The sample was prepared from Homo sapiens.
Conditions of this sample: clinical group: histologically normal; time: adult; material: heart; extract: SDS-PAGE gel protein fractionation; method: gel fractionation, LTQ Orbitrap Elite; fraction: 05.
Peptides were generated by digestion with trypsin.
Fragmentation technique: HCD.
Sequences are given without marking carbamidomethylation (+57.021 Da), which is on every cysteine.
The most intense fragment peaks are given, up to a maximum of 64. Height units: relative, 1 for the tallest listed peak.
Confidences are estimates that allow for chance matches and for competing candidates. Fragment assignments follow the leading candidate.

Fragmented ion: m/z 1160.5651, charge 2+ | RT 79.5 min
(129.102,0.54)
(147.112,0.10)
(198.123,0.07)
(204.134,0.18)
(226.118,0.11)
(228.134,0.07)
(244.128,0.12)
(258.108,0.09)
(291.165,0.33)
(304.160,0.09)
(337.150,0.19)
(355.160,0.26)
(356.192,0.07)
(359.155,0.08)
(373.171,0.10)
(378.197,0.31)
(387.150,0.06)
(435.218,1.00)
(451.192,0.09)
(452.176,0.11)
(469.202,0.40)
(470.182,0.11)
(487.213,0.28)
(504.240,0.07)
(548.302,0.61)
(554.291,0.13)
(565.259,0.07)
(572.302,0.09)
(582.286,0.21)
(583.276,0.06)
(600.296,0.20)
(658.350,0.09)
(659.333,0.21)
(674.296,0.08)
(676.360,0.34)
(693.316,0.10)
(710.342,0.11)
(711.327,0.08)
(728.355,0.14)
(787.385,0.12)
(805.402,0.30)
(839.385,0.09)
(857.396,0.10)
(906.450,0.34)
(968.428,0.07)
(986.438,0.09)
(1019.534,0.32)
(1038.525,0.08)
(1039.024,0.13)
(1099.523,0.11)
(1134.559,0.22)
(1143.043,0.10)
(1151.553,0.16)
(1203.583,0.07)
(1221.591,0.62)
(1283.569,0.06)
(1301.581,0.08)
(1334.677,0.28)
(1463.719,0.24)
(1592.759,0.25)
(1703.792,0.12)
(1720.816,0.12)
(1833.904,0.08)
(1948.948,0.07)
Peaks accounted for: 147.112 (y1) | 204.134 (y2) | 291.165 (y3) | 378.197 (y4) | 435.218 (y5) | 548.302 (y6) | 676.360 (y7) | 805.402 (y8) | 906.450 (y9) | 1019.534 (y10) | 1134.559 (y11) | 1221.591 (y12) | 1334.677 (y13) | 1463.719 (y14) | 1592.759 (y15) | 1720.816 (y16) | 1833.904 (y17) | 1038.525 (y19++) | 373.171 (b3) | 487.213 (b4) | 600.296 (b5) | 728.355 (b6) | 857.396 (b7) | 986.438 (b8) | 1099.523 (b9) | 1301.581 (b11) | 129.102 (y1-H2O) | 658.350 (y7-H2O) | 659.333 (y7-NH3) | 787.385 (y8-H2O) | 1203.583 (y12-H2O) | 1703.792 (y16-NH3) | 355.160 (b3-H2O) | 469.202 (b4-H2O) | 470.182 (b4-NH3) | 582.286 (b5-H2O) | 583.276 (b5-NH3) | 710.342 (b6-H2O) | 711.327 (b6-NH3) | 839.385 (b7-H2O) | 968.428 (b8-H2O) | 1283.569 (b11-H2O) | 572.302 (a5) | 1151.553 (parent-H2O++) | 228.134 (int(NL)) | 244.128 (int(N(deam)K)) | 258.108 (int(QE)) | 356.192 (int(NLQ)) | 359.155 (int(TEQ)) | 387.150 (int(QEE)) | 1039.024 (y19++ 13C)
Proposed peptide: EN(deam)KNLQEEISDLTEQLGSSGK
Est. probability: 99%
PTMs: deamidation on N2; Elemental formula: C95H158N26O41; Mass error: +3.4 ppm; Cleavages seen: 19 of 20; Protein: Myosin-7 (MYH7, P12883); Protein's organism: Homo sapiens; Observed mass: 2319.116 Da; Order not shown by the fragments: E1-N2